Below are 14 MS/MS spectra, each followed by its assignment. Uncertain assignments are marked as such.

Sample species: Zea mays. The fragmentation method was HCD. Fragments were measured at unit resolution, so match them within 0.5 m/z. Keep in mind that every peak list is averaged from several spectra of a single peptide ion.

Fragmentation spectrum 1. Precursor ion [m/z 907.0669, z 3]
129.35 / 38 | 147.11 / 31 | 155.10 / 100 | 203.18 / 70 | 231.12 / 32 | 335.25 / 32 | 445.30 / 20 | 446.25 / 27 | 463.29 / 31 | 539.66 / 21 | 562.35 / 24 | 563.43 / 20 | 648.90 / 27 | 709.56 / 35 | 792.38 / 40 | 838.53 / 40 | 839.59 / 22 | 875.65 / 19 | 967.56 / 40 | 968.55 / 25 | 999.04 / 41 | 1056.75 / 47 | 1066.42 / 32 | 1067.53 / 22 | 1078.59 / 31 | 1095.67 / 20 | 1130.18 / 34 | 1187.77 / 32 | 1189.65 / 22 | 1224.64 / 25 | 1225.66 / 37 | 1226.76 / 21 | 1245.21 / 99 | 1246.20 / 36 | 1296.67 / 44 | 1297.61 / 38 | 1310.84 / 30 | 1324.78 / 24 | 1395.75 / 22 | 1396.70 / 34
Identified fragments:
  147.11 y1
  203.18 a2
  231.12 b2
  335.25 y3
  445.30 y4-H2O
  446.25 y4-NH3
  463.29 y4
  562.35 y5
  709.56 y6
  792.38 y20+++
  838.53 y7
  839.59 y7 isotope
  967.56 y8
  968.55 y8 isotope
  999.04 y17++
  1056.75 y18++
  1078.59 y9-NH3
  1095.67 y9
  1130.18 y19++
  1187.77 y20++
  1224.64 y10
  1245.21 y21++
  1310.84 y22++
  1396.70 b12
ID: VMDDFDTSRN[Deamidated]DVVEQEEFVQGMK
Assignment confidence: 0.60
Lower-ranked matches: VMDDFDTSRNDVVEQ[Deamidated]EEFVQGMK - 0.40
Localization is not certain.

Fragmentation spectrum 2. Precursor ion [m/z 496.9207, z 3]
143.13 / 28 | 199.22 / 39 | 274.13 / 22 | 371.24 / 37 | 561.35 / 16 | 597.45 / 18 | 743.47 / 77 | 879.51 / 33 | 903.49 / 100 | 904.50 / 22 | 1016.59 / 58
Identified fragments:
  371.24 y3
  743.47 y7
  903.49 y8
  904.50 y8 isotope
  1016.59 y9
ID: SSGQILC[Carbamidomethyl]TLTGHSK
Assignment confidence: 0.90
Bonds covered: 4 of 13
Order taken from the database: S1-I5, T8-G11, H12-K14

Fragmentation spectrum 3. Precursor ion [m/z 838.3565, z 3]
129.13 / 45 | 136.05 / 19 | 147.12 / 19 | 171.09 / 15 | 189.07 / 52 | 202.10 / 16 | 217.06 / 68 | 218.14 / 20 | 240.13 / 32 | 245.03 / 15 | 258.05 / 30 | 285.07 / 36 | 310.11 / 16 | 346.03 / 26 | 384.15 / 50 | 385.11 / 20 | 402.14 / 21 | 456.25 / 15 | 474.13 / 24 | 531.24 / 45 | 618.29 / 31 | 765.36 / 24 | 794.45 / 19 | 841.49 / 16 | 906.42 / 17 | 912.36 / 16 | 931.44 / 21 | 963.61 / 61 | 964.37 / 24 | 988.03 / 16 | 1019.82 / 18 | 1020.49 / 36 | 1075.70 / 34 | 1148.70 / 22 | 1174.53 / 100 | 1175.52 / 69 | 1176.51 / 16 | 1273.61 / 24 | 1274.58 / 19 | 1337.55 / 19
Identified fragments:
  129.13 y1-H2O
  136.05 Imm-Y
  147.12 y1
  189.07 a2
  217.06 b2
  218.14 y2
  310.11 y6++
  346.03 b3
  474.13 b8++
  531.24 y5
  618.29 y6
  765.36 y7
  841.49 y14++
  912.36 y8
  963.61 y16++
  1019.82 y17++
  1148.70 b19++
  1337.55 y11
ID: SEEQ[Deamidated]IDEDTKFDYFM[Oxidation]SPSEAK
Assignment confidence: 0.99
Bonds covered: 13 of 20
Order taken from the database: S1-E2, D6-E7, T9-K10, F11-Y13, P17-E19

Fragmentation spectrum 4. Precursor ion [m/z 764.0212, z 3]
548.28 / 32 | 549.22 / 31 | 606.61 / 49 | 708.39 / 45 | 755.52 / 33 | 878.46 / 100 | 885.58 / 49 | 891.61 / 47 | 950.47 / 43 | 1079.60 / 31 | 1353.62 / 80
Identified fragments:
  548.28 y4
  606.61 b11++
  708.39 y5
  878.46 y7
  891.61 y15++
  1353.62 y11
ID: VGTHNGSFHC[Carbamidomethyl]DEALGC[Carbamidomethyl]FLIR
Assignment confidence: 0.90
Bonds covered: 6 of 19
Order taken from the database: V1-N5, G6-H9, C10-D11, E12-A13, L14-G15, F17-R20

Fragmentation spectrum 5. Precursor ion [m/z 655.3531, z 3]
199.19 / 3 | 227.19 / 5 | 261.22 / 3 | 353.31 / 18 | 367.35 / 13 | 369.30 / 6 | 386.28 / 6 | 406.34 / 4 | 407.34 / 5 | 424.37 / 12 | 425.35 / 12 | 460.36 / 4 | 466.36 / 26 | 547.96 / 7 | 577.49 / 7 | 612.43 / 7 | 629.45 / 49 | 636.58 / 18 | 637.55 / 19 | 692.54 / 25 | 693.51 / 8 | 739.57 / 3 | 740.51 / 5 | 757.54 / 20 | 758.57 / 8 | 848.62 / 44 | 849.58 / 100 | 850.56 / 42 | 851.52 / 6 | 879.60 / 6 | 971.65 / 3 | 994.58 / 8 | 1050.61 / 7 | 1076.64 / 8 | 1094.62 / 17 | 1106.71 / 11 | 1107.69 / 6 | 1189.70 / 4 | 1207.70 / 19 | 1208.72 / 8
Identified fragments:
  367.35 b3
  386.28 y3-NH3
  547.96 b10++
  577.49 b5
  612.43 y5-NH3
  629.45 y5
  692.54 b6
  693.51 b6 isotope
  739.57 y6-H2O
  740.51 y6-NH3
  757.54 y6
  758.57 y6 isotope
  971.65 y8
  1076.64 b10-H2O
  1094.62 b10
  1189.70 b11-H2O
  1207.70 b11
  1208.72 b11 isotope
ID: RPLPLDADDTIKPEQQK
Assignment confidence: 0.90
Bonds covered: 7 of 16
Order taken from the database: R1-L3, P4-L5, A7-D9, P13-K17

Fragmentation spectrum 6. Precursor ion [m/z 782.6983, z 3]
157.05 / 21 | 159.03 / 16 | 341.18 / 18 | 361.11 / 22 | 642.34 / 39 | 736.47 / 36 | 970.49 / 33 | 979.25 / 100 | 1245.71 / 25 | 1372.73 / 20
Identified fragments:
  736.47 y14++
  979.25 y19++
  1372.73 y13
ID: SGSSAAGEDIVQHLSSNSNPSSSK
Assignment confidence: 0.60

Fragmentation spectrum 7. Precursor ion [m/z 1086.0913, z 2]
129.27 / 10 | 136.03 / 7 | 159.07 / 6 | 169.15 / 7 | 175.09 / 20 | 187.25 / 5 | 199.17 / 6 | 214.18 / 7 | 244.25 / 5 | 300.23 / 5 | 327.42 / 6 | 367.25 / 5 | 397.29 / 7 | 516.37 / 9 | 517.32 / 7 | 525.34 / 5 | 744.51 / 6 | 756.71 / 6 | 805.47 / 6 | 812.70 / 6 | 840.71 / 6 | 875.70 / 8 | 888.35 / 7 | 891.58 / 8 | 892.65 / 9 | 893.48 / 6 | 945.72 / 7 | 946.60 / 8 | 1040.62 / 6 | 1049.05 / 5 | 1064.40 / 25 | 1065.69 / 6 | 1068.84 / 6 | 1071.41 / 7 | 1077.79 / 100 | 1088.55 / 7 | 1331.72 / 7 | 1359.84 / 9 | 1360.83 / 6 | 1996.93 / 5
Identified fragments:
  129.27 a1
  159.07 Imm-W
  175.09 y1
  840.71 b7
  1040.62 b9
  1359.84 b12
  1360.83 b12 isotope
ID: RVWVGQNSLMSTPAVSAVIR
Assignment confidence: 0.90
Bonds covered: 4 of 19
Order taken from the database: R1-N7, S8-L9, M10-T12, P13-I19

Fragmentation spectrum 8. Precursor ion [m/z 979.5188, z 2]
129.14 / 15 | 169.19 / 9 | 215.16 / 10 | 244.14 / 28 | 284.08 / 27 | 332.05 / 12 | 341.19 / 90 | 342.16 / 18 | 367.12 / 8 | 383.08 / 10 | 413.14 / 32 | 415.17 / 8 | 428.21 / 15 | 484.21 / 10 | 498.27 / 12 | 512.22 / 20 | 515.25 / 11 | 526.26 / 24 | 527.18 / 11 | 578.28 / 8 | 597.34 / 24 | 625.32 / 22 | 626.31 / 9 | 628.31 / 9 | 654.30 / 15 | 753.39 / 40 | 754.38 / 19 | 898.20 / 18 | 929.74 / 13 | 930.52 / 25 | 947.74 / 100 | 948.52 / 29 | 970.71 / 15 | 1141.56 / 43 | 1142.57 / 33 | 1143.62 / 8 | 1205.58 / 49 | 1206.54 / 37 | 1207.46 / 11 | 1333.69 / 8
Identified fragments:
  129.14 y1-H2O
  169.19 a2
  244.14 y2
  341.19 y3
  383.08 b4
  428.21 y4
  484.21 a5
  498.27 y5-NH3
  512.22 b5
  515.25 y5
  597.34 a6
  625.32 b6
  626.31 b6 isotope
  628.31 y6
  753.39 b7
  754.38 b7 isotope
  970.71 parent-H2O++
  1205.58 y11
  1206.54 y11 isotope
  1333.69 y12
ID: VPGEELKPAYM[Oxidation]VISSPPK
Assignment confidence: 0.99
Bonds covered: 9 of 17
Order taken from the database: V1-E4, P8-V12, P17-K18

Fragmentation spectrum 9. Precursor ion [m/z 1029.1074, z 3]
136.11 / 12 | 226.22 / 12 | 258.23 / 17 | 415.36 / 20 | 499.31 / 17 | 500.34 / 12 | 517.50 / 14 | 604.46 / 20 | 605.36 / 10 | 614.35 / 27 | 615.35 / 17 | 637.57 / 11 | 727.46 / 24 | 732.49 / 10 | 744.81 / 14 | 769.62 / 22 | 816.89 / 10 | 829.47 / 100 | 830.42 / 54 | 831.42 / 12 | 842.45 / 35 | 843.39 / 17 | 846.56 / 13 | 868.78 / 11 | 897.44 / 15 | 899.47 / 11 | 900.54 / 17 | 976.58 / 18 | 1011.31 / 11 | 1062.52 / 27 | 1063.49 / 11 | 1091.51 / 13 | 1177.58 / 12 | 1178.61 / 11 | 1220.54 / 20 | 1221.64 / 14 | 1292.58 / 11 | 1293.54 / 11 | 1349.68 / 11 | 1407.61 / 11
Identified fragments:
  136.11 Imm-Y
  258.23 y2-NH3
  415.36 y7++
  499.31 b4
  604.46 y5
  605.36 y5 isotope
  614.35 b5
  727.46 b6
  732.49 y6
  769.62 b13++
  829.47 y7
  830.42 y7 isotope
  842.45 b7
  843.39 b7 isotope
  868.78 b15++
  897.44 y15++
  899.47 b8
  976.58 y8
  1062.52 b9
  1063.49 b9 isotope
  1091.51 y9
  1177.58 b10
  1178.61 b10 isotope
  1220.54 y10
  1221.64 y10 isotope
  1292.58 b11
  1293.54 b11 isotope
  1349.68 y11
ID: RNIDDIDGYDDNMQAQ[Deamidated]EDFPQSNQQK
Assignment confidence: 0.50
Lower-ranked matches: RNIDDIDGYDDN[Deamidated]MQAQEDFPQSNQQK - 0.40; RNIDDIDGYDDNMQ[Deamidated]AQEDFPQSNQQK - 0.05
Localization is not certain.

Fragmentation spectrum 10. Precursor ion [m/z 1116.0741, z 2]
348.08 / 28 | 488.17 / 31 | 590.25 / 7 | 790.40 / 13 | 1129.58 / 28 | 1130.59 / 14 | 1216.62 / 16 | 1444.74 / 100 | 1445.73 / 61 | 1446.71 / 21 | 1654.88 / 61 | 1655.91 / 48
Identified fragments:
  348.08 b3
  488.17 b5-H2O
  590.25 y6
  790.40 y8
  1129.58 y11
  1130.59 y11 isotope
  1216.62 y12
  1444.74 y14
  1445.73 y14 isotope
  1654.88 y16
  1655.91 y16 isotope
ID: SIM[Oxidation]ASAPIPMSPLESLASSAVR
Assignment confidence: 0.90
Bonds covered: 7 of 21
Order taken from the database: S1-M3, A4-A6, P7-I8, P9-M10, P12-E14, S15-L16, A17-R22

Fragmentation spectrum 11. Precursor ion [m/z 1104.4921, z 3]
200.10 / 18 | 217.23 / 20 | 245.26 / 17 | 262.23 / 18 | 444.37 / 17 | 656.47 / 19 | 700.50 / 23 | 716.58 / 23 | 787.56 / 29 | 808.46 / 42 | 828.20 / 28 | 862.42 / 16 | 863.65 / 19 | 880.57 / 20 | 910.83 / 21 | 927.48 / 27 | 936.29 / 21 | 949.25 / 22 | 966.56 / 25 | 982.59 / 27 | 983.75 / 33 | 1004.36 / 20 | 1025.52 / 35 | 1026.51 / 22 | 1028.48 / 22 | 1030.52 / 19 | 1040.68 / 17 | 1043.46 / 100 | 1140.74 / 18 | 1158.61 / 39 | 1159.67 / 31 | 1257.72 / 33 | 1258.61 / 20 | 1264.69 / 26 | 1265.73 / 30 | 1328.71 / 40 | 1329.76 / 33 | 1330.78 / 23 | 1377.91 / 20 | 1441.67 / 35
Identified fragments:
  200.10 b2-NH3
  217.23 b2
  245.26 y2-NH3
  262.23 y2
  700.50 y5
  787.56 y6
  828.20 b9
  936.29 b18++
  983.75 b19-H2O++
  1004.36 y17-H2O++
  1025.52 b11-H2O
  1030.52 y8
  1043.46 b11
  1140.74 b12 or y9-H2O
  1158.61 y9
  1159.67 y9 isotope
  1257.72 y10
  1258.61 y10 isotope
  1328.71 y11
  1441.67 y12
ID: TN[Deamidated]GDHGASSSQPFAQQQQLAVQQDSYM[Oxidation]QSR
Assignment confidence: 0.90
Bonds covered: 11 of 29
Order taken from the database: T1-N2, G3-S9, S10-Q11, P12-Q18, Q23-D24, Y26-Q28, S29-R30

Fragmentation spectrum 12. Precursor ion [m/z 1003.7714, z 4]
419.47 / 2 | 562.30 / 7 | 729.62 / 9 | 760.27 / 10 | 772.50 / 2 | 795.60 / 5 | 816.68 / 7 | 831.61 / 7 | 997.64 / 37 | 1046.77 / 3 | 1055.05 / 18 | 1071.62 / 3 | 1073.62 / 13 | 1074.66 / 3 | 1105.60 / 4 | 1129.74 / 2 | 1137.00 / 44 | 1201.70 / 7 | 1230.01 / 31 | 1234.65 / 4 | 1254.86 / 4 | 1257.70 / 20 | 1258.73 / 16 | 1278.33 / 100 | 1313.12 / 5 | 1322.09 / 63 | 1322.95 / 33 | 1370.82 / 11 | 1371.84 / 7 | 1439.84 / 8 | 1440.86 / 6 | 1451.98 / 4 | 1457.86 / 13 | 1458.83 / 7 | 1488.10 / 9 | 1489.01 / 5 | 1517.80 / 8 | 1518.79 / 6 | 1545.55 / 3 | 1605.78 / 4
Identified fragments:
  729.62 b13++
  795.60 y8-NH3
  997.64 y18++
  1055.05 y19++
  1137.00 y20++
  1230.01 y21++
  1254.86 y12
  1257.70 b11
  1258.73 b11 isotope
  1278.33 y22++
  1322.09 y23++
  1370.82 b12
  1371.84 b12 isotope
  1439.84 b13-H2O
  1457.86 b13
  1458.83 b13 isotope
  1488.10 b25++
ID: TSLHDLYELQGLSPWYDNLC[Carbamidomethyl]RPVTDLLPLIASGVR
Assignment confidence: 0.90
Bonds covered: 9 of 34
Order taken from the database: T1-G11, N18-V23, T24-D25, L26-R35

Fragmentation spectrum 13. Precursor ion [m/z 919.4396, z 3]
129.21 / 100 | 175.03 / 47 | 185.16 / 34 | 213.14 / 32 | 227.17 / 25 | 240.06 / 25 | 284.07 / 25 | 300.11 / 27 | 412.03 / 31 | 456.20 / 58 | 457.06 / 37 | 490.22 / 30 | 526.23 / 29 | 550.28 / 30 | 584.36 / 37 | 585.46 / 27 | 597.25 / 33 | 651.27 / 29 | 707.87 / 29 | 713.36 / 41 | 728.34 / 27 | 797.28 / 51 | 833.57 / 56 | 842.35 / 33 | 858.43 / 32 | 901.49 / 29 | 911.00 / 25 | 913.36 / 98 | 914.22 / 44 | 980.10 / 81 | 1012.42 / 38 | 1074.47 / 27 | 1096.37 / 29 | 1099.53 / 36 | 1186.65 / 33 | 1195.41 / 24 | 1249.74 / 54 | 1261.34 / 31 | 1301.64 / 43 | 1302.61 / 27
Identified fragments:
  175.03 y1
  240.06 b2-H2O
  456.20 y4
  550.28 y10++
  584.36 y5
  651.27 y12++ or b6-H2O
  713.36 y6
  728.34 b13++
  797.28 b7
  842.35 y7
  1012.42 y9
  1096.37 b10
  1099.53 y10
  1186.65 y11
  1301.64 y12
  1302.61 y12 isotope
ID: [Acetyl]-SKPADQQPSDMQ[Deamidated]VDSSVAEEKPAIR
Assignment confidence: 0.75
Lower-ranked matches: SK[Acetyl]PADQQPSDMQ[Deamidated]VDSSVAEEKPAIR - 0.15
Localization is not certain.

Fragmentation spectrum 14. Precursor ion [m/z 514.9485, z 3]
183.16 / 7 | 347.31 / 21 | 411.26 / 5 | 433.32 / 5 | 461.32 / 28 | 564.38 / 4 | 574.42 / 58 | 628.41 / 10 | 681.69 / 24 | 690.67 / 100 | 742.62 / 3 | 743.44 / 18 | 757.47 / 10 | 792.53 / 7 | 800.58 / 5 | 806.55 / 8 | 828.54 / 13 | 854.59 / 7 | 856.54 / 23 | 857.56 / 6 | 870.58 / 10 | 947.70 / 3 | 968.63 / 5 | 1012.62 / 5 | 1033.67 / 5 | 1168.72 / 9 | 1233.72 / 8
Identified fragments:
  347.31 y3
  461.32 y4
  574.42 y5
  743.44 b6
  800.58 y7
  828.54 a7
  856.54 b7
  857.56 b7 isotope
  1168.72 a10
ID: VEM[Oxidation]RPNLILNAEK
Assignment confidence: 0.90
Bonds covered: 5 of 12
Order taken from the database: V1-N6, A11-K13